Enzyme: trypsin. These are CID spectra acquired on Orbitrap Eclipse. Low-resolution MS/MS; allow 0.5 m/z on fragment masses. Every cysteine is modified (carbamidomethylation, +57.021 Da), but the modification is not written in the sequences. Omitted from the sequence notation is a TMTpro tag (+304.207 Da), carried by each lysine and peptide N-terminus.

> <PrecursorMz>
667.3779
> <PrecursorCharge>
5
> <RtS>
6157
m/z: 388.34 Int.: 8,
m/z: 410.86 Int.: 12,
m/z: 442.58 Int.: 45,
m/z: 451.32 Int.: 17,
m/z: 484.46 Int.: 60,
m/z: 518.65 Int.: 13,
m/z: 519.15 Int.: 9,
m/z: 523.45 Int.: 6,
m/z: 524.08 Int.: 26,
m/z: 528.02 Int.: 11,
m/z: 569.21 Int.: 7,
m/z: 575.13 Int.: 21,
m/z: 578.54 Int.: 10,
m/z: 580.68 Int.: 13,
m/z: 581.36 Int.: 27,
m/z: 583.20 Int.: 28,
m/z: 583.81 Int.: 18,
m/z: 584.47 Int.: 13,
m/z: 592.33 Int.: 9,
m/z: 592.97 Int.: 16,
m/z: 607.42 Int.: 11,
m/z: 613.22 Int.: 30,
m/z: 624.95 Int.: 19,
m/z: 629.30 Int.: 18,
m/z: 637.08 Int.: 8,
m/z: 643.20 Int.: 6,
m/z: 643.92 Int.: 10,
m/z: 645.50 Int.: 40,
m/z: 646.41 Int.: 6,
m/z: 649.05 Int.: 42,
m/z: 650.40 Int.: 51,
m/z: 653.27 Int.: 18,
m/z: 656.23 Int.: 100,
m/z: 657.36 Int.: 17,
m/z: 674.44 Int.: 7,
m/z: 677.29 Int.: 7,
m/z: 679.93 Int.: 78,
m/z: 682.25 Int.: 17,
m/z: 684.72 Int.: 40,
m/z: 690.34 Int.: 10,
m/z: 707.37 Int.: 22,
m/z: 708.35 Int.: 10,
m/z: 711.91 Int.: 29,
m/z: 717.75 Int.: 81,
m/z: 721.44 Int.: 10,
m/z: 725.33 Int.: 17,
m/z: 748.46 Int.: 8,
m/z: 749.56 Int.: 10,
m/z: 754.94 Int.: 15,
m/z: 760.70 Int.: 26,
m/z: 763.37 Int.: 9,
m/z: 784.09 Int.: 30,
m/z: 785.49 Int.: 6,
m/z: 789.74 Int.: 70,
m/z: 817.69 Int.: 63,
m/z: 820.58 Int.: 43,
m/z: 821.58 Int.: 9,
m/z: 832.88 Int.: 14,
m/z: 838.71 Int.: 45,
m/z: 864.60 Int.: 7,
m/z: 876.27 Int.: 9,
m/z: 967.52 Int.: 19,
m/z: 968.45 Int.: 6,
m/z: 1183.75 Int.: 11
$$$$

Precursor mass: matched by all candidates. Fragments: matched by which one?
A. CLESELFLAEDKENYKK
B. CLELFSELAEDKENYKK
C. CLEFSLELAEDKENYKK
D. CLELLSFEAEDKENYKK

Candidate B. How many b and y ions does each candidate match? 14 for A, 19 for B, 15 for C and 14 for D.

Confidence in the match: secure, 99%
Ion assignments:
m/z 442.58: y2^2
m/z 451.32: y1
m/z 484.46: b5^2
m/z 524.08: y3^2
m/z 645.50: y5^2
m/z 649.05: b8^2
m/z 656.23: y8^3
m/z 679.93: y9^3
m/z 684.72: b9^2
m/z 707.37: b3
m/z 708.35: b3 M+1
m/z 717.75: y10^3
m/z 760.70: y11^3
m/z 789.74: y12^3
m/z 820.58: b4
m/z 821.58: b4 M+1
m/z 838.71: y13^3
m/z 876.27: y14^3
m/z 967.52: b5
m/z 968.45: b5 M+1
m/z 1183.75: y12^2 or b7